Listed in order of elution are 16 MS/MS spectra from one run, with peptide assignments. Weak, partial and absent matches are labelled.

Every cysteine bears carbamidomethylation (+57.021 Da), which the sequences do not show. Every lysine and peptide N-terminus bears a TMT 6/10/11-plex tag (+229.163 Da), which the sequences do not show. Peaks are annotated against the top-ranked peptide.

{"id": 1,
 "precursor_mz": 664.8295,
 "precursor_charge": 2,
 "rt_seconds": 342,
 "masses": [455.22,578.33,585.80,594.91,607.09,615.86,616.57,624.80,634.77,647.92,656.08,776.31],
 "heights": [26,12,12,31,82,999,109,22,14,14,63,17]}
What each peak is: 455.22: b2-H3PO4, 615.86: p-H3PO4(2+), 656.08: p-H2O(2+)
Proposed sequence: RS[Phospho]PTGSTASR (weak)

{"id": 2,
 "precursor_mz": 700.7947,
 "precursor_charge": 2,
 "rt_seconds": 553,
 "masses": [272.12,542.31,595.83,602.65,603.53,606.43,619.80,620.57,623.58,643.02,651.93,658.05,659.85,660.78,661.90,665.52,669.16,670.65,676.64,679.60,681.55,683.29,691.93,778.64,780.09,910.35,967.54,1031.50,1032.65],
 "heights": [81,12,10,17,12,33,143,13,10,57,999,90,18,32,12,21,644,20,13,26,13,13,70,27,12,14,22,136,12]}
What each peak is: 272.12: y2 +PR, 606.43: b3 +NM[Oxidation]D, 1031.50: b9-H3PO4, 651.93: p-H3PO4(2+), 691.93: p-H2O(2+), 1032.65: b9-H3PO4+i
Proposed sequence: NM[Oxidation]DQGGGGS[Phospho]PR (strong)
Modified residues: oxidation on M2 and phosphorylation on S9 | Elemental formula: C48[13C]4H87N17[15N]O23PS | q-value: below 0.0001 | Protein match: Ubiquitin carboxyl-terminal hydrolase 24 (Usp24, B1AY13) | Position in protein: 1932-1942 | Order not shown by the fragments: N1-D3, Q4-S9, P10-R11

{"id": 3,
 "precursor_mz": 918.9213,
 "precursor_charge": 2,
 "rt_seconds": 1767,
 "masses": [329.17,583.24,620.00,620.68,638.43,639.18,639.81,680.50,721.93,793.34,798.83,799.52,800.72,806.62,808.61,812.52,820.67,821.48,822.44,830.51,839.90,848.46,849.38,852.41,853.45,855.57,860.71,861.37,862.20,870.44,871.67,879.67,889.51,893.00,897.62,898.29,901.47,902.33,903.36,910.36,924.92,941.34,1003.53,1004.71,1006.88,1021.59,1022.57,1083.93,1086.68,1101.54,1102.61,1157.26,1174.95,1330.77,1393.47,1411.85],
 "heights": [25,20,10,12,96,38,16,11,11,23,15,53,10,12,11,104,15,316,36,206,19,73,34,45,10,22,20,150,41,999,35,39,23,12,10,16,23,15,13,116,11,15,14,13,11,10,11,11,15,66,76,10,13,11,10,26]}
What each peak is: 329.17: y3 +PGR, 583.24: y5 +SS[Phospho], 1101.54: y10, 889.51: y8-H2O, 1003.53: y10-H3PO4, 638.43: b4-H3PO4
Proposed sequence: THTS[Phospho]PPRAPSS[Phospho]PGR (weak); or THTS[Phospho]PPRAPS[Phospho]SPGR (very weak); or T[Phospho]HTSPPRAPSS[Phospho]PGR (very weak); or THT[Phospho]SPPRAPSS[Phospho]PGR (very weak)
The doubt is over which residue is modified.
Protein match: Hepatic and glial cell adhesion molecule (Hepacam, Q640R3) | Position in protein: 376-389

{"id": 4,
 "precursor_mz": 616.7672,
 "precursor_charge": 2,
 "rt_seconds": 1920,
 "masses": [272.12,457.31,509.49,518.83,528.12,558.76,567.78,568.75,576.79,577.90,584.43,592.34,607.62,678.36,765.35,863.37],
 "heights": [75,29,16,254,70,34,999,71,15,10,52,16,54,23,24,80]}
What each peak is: 272.12: y2 +PR, 678.36: y6, 765.35: y7 +S, 509.49: y5-H3PO4, 457.31: b3-H3PO4, 528.12: b4-H3PO4, 863.37: b7-H3PO4, 567.78: p-H3PO4(2+)
Proposed sequence: S[Phospho]ASAPAS[Phospho]PR (strong); or SAS[Phospho]APAS[Phospho]PR (very weak)
The doubt is over which residue is modified.
Modified residues: phosphorylation on S1 and phosphorylation on S7 | Elemental formula: C42[13C]4H80N13[15N]O21P2 | Protein match: Catenin delta-2 (Ctnnd2, O35927) | Position in protein: 1092-1100 | Order not shown by the fragments: S1-A2, A4-S7, P8-R9

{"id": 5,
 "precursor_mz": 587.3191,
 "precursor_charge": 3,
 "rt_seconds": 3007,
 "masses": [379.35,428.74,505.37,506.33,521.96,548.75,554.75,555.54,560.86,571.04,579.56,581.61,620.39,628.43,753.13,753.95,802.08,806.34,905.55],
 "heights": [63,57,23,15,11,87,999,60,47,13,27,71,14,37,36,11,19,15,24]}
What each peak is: 505.37: y2 +EK, 620.39: y3 +D, 905.55: y6 +VGE, 628.43: b7(2+), 379.35: b3-H3PO4(2+), 579.56: b7-H3PO4(2+), 554.75: p-H3PO4(3+), 581.61: p-H2O(3+)
Proposed sequence: TKS[Phospho]VGEDEK (moderate); or T[Phospho]KSVGEDEK (very weak)
The doubt is over which residue is modified.
Protein match: SH3 and multiple ankyrin repeat domains protein 3 (Shank3, Q4ACU6) | Position in protein: 779-787

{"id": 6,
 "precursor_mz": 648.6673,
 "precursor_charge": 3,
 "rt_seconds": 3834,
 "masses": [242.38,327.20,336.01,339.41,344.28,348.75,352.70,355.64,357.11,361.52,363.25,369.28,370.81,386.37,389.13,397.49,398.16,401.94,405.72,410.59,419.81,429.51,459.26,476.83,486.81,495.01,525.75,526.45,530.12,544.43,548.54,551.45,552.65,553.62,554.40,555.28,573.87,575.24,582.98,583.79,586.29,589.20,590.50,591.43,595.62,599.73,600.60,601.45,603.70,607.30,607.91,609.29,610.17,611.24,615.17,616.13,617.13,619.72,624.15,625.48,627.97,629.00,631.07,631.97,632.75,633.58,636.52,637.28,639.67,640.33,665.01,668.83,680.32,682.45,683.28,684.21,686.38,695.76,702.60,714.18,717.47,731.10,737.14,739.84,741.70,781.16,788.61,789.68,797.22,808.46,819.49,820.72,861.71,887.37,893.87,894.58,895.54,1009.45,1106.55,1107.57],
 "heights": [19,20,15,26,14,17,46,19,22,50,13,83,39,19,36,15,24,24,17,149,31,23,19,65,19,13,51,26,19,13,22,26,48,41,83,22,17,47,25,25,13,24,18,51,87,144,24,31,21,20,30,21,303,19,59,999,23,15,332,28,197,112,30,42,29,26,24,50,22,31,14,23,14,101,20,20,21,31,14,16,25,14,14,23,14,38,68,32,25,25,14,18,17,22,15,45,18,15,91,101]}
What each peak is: 369.28: y3 +PPR, 554.40: y5 +GQ, 682.45: y6 +Q, 894.58: y8 +VL, 1106.55: y10 +PD, 631.97: b9(2+), 370.81: b5-H3PO4(2+), 476.83: b7-H3PO4(2+), 526.45: b8-H3PO4(2+), 582.98: b9-H3PO4(2+), 616.13: p-H3PO4(3+), 555.28: y5+i, 683.28: y6+i, 895.54: y8+i
Proposed sequence: RPSTS[Phospho]PDVLQGQPPR (moderate); or RPS[Phospho]TSPDVLQGQPPR (very weak); or RPST[Phospho]SPDVLQGQPPR (very weak)
The doubt is over which residue is modified.
Protein match: Ubiquitin-conjugating enzyme E2 J1 (Ube2j1, Q9JJZ4) | Position in protein: 264-278

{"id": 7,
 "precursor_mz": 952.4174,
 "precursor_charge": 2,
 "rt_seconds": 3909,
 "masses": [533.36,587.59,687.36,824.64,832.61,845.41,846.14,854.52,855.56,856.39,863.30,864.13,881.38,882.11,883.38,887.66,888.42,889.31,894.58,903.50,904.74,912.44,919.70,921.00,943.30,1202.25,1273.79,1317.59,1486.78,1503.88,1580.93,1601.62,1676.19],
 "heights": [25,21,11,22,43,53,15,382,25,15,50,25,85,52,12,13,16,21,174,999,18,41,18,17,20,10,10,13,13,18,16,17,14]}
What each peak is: 533.36: y5, 882.11: y8 +SFD, 587.59: b1 +K, 1601.62: b9, 903.50: p-H3PO4(2+), 943.30: p-H2O(2+)
Proposed sequence: KS[Phospho]S[Phospho]TSFDDDAGR (very weak); or KS[Phospho]ST[Phospho]SFDDDAGR (very weak); or KSS[Phospho]T[Phospho]SFDDDAGR (very weak); or KS[Phospho]STS[Phospho]FDDDAGR (very weak)
The doubt is over which residue is modified.

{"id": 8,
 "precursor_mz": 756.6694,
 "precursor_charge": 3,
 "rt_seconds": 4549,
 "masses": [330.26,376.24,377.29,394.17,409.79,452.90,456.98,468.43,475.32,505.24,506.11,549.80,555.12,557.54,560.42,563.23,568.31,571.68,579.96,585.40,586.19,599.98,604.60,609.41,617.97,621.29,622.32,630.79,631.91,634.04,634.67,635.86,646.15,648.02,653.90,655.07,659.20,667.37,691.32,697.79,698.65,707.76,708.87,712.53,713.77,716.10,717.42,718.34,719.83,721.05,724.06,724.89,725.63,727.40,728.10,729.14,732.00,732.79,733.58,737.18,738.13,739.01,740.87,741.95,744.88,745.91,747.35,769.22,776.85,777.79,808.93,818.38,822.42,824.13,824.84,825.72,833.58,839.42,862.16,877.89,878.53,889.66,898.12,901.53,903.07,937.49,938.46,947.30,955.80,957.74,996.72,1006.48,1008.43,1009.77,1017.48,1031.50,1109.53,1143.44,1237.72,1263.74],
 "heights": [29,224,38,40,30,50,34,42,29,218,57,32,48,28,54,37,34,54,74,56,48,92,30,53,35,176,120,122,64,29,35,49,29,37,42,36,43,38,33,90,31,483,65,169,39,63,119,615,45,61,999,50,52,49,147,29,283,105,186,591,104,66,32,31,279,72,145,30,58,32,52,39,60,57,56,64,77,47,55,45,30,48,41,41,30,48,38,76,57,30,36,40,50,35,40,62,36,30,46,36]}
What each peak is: 376.24: y1 +K, 505.24: y2 +E, 1031.50: y6, 630.79: y8(2+) +TQ, 621.29: b3 +EYV, 822.42: b5 +SN, 937.49: b6 +D, 1008.43: b7 +A, 1109.53: b8 +T, 732.00: y11-H3PO4(2+), 724.06: p-H3PO4(3+), 377.29: y1+i, 506.11: y2+i
Proposed sequence: EYVSNDATQS[Phospho]DDEEK (very strong)
Modified residues: phosphorylation on S10 | Elemental formula: C85[13C]8H145N20[15N]2O41P | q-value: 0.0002 | Protein match: WD repeat-containing protein 44 (Wdr44, Q6NVE8) | Position in protein: 396-410 | Order not shown by the fragments: E1-V3, S4-N5, S10-E13

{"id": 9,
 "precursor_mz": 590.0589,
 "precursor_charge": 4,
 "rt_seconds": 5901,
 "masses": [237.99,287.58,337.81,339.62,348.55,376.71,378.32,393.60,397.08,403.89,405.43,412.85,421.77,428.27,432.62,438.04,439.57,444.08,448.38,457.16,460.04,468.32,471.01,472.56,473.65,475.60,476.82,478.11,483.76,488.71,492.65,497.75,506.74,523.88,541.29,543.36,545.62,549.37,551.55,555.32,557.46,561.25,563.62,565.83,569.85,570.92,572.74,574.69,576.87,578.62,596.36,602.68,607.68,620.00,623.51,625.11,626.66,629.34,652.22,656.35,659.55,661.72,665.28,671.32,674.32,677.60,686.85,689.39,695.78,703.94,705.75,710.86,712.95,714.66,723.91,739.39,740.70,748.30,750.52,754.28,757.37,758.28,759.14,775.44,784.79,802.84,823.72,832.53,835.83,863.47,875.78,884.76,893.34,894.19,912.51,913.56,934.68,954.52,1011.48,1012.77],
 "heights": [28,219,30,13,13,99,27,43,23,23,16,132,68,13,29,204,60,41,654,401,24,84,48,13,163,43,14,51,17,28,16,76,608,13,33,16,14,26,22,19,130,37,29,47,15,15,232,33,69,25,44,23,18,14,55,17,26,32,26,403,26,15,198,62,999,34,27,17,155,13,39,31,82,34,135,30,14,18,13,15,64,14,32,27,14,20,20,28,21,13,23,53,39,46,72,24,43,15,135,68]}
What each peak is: 376.71: y1 +K, 475.60: y2 +V, 572.74: y3 +P, 674.32: y10(2+), 759.14: y12(2+) +AV, 912.51: b7, 457.16: b7(2+), 1011.48: b8 +V, 506.74: b8(2+), 665.28: y10-H2O(2+), 913.56: b7+i
Proposed sequence: SPPDQSAVPNT[Phospho]PPSTPVK (moderate); or SPPDQSAVPNTPPST[Phospho]PVK (very weak); or SPPDQSAVPNTPPS[Phospho]TPVK (very weak)
The doubt is over which residue is modified.
Protein match: Alpha-adducin (Add1, Q9QYC0) | Position in protein: 600-617

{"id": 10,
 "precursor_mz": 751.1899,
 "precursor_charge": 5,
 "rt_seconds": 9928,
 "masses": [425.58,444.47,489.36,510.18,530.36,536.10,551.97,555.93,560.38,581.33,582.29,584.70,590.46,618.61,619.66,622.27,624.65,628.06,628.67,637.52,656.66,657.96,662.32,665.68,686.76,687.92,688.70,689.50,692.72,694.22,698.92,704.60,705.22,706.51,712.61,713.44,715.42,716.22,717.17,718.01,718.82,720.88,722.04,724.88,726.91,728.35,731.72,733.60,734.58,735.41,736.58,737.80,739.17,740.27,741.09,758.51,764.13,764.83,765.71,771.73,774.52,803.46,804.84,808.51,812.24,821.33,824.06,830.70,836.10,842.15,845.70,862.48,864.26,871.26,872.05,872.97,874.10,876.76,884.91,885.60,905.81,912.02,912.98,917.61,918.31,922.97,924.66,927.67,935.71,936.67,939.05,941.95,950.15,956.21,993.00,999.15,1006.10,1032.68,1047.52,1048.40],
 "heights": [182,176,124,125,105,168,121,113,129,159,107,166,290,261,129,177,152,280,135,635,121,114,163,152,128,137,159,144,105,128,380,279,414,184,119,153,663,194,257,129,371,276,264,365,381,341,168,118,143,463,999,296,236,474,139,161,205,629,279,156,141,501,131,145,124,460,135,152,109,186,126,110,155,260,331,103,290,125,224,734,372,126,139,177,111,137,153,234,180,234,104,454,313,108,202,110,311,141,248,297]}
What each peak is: 530.36: y5, 637.52: y9(2+), 950.15: y20(3+), 758.51: b5, 803.46: b10(2+), 1006.10: b13(2+) +YLE
Proposed sequence: VAEQTFIKDDYLETLSS[Phospho]PKECGLGQR (strong); or VAEQTFIKDDYLETLS[Phospho]SPKECGLGQR (very weak)
The doubt is over which residue is modified.
Modified residues: phosphorylation on S17 | Elemental formula: C153[13C]12H267N37[15N]3O54PS | Protein match: SH3-containing GRB2-like protein 3-interacting protein 1 (Sgip1, Q8VD37) | Position in protein: 382-407 | Order not shown by the fragments: V1-T5, I7-D10, Y11-E13, T14-S17, P18-C21, G22-R26

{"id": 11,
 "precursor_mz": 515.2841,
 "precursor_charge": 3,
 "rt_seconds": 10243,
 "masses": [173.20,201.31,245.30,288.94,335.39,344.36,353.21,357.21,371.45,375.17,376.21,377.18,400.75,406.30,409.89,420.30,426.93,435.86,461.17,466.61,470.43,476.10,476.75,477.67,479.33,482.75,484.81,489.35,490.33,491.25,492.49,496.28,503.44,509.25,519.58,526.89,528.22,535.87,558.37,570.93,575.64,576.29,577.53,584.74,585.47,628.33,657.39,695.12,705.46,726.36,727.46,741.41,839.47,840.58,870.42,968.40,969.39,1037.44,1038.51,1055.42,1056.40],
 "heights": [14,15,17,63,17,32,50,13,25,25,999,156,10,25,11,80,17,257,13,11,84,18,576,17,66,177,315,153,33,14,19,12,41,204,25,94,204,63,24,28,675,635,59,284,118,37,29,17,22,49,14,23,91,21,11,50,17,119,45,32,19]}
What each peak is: 376.21: y1 +K, 489.35: y2 +L, 576.29: y3 +S, 705.46: y4 +E, 353.21: y4(2+), 726.36: b4, 839.47: b5 +L, 420.30: b5(2+), 968.40: b6 +E, 484.81: b6(2+), 1055.42: b7 +S, 528.22: b7(2+), 584.74: b8(2+) +L, 558.37: y3-H2O, 344.36: y4-H2O(2+), 628.33: b4-H3PO4, 741.41: b5-H3PO4, 371.45: b5-H3PO4(2+), 870.42: b6-H3PO4, 435.86: b6-H3PO4(2+), 1037.44: b7-H2O, 479.33: b7-H3PO4(2+), 535.87: b8-H3PO4(2+), 575.64: b8-H2O(2+), 482.75: p-H3PO4(3+), 377.18: y1+i, 490.33: y2+i, 727.46: b4+i, 840.58: b5+i, 969.39: b6+i, 1038.51: b7-H2O+i, 1056.40: b7+i
Proposed sequence: SLS[Phospho]ELESLK (moderate); or S[Phospho]LSELESLK (very weak)
The doubt is over which residue is modified.
Protein match: Oxysterol-binding protein 1 (Osbp, Q3B7Z2) | Position in protein: 236-244

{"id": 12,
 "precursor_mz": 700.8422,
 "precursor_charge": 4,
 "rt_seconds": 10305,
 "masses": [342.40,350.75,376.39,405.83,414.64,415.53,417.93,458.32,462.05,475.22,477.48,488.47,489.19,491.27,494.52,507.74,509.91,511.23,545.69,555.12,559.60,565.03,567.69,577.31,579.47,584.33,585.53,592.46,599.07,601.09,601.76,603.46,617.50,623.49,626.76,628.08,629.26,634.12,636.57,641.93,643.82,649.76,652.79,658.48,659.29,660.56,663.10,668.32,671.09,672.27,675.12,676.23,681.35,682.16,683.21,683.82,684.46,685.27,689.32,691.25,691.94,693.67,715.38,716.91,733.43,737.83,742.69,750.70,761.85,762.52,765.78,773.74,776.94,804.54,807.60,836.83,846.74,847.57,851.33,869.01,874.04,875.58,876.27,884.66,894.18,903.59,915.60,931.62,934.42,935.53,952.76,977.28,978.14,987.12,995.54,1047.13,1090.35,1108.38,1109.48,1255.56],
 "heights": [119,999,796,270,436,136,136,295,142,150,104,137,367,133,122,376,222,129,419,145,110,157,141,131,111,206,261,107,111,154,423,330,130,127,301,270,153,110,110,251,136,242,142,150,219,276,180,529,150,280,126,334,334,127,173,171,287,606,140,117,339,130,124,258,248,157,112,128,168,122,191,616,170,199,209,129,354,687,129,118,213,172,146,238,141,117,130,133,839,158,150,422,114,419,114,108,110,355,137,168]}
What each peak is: 376.39: y1 +K, 489.19: y2 +L, 603.46: y3 +N, 350.75: y4(2+) +P, 915.60: y6 +SQ, 659.29: y10(2+), 716.91: y11(2+) +D, 773.74: y12(2+) +L, 846.74: y13(2+) +F, 903.59: y14(2+) +I, 1108.38: b7, 1255.56: b8 +F, 987.12: b15(2+), 876.27: b5-H2O, 934.42: b14-H2O(2+), 894.18: b5 or b13(2+), 1109.48: b7+i
Proposed sequence: Y[Phospho]SSCSTIFLDDSTVSQPNLK (strong); or YS[Phospho]SCSTIFLDDSTVSQPNLK (very weak)
The doubt is over which residue is modified.
Modified residues: phosphorylation on Y1 | Elemental formula: C113[13C]8H193N26[15N]2O43PS | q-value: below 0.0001 | Protein match: Cyclin-Y (Ccny, Q8BGU5) | Position in protein: 98-117 | Order not shown by the fragments: Y1-T6, D11-V14

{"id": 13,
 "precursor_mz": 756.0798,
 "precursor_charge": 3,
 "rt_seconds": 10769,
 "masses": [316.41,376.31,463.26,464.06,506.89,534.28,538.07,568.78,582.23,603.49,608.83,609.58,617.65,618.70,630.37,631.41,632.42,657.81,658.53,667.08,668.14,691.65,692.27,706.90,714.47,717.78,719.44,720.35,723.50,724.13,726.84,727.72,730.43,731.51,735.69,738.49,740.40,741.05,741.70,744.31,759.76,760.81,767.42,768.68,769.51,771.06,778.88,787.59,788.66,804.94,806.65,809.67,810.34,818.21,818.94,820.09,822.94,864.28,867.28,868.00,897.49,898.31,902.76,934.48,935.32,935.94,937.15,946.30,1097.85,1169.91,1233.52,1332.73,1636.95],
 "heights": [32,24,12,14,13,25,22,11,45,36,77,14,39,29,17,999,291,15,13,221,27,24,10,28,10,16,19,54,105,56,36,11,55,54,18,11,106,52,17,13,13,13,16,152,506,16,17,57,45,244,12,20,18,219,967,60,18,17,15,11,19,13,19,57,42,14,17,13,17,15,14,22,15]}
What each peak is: 376.31: y1 +K, 534.28: y3 +AS, 631.41: y4 +P, 316.41: y4(2+), 730.43: y5 +V, 787.59: y6 +G, 934.48: y7 +F, 804.94: y13(2+), 582.23: b8(2+), 1332.73: b10 +AV, 667.08: b10(2+), 740.40: b11(2+) +F, 768.68: b12(2+) +G, 706.90: y12-H3PO4(2+), 691.65: b11-H3PO4(2+), 720.35: b12-H3PO4(2+), 818.21: b14-H3PO4(2+) or b13(2+), 723.50: p-H3PO4(3+), 632.42: y4+i, 935.32: y7+i
Proposed sequence: ILSDVT[Phospho]HSAVFGVPASK (moderate); or ILSDVTHS[Phospho]AVFGVPASK (very weak)
The doubt is over which residue is modified.
Protein match: AP2-associated protein kinase 1 (Aak1, Q3UHJ0) | Position in protein: 633-649

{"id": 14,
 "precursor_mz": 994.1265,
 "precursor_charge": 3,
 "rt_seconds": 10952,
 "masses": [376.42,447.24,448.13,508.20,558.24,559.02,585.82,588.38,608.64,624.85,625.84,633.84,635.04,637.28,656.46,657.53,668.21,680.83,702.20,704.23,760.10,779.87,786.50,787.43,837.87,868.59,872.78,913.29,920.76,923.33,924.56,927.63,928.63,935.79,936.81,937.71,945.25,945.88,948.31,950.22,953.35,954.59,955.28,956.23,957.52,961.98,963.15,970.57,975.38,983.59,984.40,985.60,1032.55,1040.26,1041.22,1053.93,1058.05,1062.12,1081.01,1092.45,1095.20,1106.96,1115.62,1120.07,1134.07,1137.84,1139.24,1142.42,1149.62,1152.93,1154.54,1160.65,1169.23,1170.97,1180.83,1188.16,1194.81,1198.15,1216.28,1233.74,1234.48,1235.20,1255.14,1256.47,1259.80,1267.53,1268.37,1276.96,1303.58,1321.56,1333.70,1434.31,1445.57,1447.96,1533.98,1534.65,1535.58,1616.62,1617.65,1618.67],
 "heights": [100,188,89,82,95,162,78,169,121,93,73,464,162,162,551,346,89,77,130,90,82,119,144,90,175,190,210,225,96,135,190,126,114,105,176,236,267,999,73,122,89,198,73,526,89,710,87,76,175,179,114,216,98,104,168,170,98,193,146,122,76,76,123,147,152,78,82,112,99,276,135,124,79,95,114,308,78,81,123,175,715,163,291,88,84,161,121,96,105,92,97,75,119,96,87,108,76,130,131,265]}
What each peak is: 376.42: y1 +K, 447.24: y2 +A, 953.35: y6, 633.84: y9(2+) +PES, 588.38: b3 +MQV, 1115.62: b8, 1333.70: b10 +MS, 1267.53: b20(2+), 1188.16: y19-H2O(2+), 786.50: y5 or b5
Proposed sequence: MQVPTAEEMSSLT[Phospho]PESS[Phospho]PELAK (weak); or MQVPTAEEMSS[Phospho]LTPESS[Phospho]PELAK (very weak); or MQVPTAEEMS[Phospho]SLTPESS[Phospho]PELAK (very weak)
The doubt is over which residue is modified.
Protein match: Serine/threonine-protein kinase BRSK1 (Brsk1, Q5RJI5) | Position in protein: 571-592

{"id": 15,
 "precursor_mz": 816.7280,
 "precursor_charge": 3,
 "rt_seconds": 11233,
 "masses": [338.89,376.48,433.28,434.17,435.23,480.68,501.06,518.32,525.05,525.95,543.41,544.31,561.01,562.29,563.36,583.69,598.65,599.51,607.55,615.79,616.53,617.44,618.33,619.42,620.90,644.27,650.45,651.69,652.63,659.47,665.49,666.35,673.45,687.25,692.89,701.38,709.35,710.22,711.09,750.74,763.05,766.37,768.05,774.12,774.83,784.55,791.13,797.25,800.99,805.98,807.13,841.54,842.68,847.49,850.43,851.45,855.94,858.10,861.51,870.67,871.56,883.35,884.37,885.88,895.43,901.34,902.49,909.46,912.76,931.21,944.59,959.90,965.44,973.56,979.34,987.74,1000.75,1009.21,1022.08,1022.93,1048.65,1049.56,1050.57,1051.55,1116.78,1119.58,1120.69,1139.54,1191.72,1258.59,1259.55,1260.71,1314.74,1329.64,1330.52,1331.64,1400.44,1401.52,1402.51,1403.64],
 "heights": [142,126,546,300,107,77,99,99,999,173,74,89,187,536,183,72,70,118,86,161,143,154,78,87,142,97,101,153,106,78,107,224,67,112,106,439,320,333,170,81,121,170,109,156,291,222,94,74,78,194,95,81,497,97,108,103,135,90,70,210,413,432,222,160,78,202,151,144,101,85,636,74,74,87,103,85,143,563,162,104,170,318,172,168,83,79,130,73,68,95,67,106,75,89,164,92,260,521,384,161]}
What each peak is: 433.28: y2 +GK, 562.29: y3 +E, 709.35: y4 +F, 1048.65: y7 +PEL, 525.05: y7(2+), 1119.58: y8 +A, 774.83: y12(2+), 858.10: y13(2+) +S[Phospho], 901.34: b5, 665.49: b9(2+), 544.31: y3-H2O, 883.35: b5-H2O, 620.90: b8-H2O(2+), 616.53: b9-H3PO4(2+), 651.69: b10-H3PO4(2+), 861.51: b13-H2O(2+), 895.43: b14-H3PO4(2+), 959.90: b15-H3PO4(2+), 563.36: y3+i, 884.37: b5-H2O+i
Proposed sequence: TWCGS[Phospho]PPYAAPELFEGK (weak); or T[Phospho]WCGSPPYAAPELFEGK (weak)
The doubt is over which residue is modified.
Protein match: Serine/threonine-protein kinase SIK3 (Sik3, Q6P4S6) | Position in protein: 221-237

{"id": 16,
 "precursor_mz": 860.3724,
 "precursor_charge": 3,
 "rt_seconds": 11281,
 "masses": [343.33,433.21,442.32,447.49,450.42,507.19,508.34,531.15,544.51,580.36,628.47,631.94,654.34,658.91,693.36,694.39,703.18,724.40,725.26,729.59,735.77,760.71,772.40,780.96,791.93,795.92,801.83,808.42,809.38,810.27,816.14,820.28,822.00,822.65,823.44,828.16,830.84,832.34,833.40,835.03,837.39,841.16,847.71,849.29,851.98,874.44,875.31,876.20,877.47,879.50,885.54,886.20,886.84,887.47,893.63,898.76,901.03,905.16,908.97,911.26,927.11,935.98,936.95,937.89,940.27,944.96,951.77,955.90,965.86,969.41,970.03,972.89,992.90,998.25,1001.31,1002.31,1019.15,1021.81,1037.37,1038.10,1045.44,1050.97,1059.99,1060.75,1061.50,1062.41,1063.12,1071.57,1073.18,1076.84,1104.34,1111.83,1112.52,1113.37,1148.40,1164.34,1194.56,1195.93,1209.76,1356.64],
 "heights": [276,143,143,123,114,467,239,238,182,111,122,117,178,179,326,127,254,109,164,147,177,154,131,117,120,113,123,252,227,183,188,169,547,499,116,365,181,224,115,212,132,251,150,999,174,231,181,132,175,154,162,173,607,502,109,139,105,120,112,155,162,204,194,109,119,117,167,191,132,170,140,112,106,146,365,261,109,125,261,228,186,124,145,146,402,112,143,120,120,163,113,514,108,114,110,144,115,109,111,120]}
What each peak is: 450.42: y4, 507.19: y5 +G, 693.36: y7 +GE, 808.42: y8 +D, 874.44: b6, 886.84: b13(2+), 780.96: b12-H3PO4(2+), 837.39: b13-H3PO4(2+), 828.16: p-H3PO4(3+), 694.39: y7+i
Proposed sequence: SNISGWWSS[Phospho]DDNLDGEGGAFR (weak); or SNISGWWS[Phospho]SDDNLDGEGGAFR (weak)
The doubt is over which residue is modified.
Protein match: Disks large-associated protein 4 (Dlgap4, B1AZP2) | Position in protein: 199-219

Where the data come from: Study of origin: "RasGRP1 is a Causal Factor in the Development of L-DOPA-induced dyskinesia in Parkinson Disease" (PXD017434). Sample organism: Mus musculus. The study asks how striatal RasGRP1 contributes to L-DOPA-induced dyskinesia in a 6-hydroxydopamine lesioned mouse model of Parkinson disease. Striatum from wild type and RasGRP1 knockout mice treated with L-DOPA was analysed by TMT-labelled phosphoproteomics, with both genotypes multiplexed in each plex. Sample conditions: material: striatum; treatment: L-DOPA; extract: phosphopeptide enrichment (Fe-NTA). The proteins had been digested by trypsin. Spectra were recorded on Orbitrap Fusion using CID fragmentation. MS2 resolution: low (0.5 m/z tolerance).